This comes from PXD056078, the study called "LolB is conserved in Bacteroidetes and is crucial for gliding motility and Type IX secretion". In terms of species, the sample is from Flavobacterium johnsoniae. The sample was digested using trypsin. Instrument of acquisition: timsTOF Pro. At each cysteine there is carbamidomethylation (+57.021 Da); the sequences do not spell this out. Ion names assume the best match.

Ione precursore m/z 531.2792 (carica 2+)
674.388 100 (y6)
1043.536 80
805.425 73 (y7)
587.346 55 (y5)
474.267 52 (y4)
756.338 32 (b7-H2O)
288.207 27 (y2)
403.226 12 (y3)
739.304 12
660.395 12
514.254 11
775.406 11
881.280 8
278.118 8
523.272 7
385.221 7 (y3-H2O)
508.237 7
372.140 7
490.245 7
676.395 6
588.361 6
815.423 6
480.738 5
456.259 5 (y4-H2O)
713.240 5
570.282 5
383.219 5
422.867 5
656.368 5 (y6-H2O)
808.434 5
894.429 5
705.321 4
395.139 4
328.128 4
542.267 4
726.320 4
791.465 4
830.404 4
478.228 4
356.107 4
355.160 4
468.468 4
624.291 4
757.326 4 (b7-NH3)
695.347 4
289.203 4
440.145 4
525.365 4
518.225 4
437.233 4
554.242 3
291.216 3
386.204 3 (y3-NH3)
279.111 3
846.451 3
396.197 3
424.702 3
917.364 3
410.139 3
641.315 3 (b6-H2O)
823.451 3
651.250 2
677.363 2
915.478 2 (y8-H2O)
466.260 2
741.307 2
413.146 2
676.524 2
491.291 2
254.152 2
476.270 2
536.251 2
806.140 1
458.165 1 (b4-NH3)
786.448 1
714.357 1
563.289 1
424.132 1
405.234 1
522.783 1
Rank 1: QQMSLADIR - 0.99
Modifications: none; Elemental formula: C43H76N14O15S; Monoisotopic mass: 1060.5335 Da; Mass error: +9.7 ppm; Bonds covered: 6 of 8; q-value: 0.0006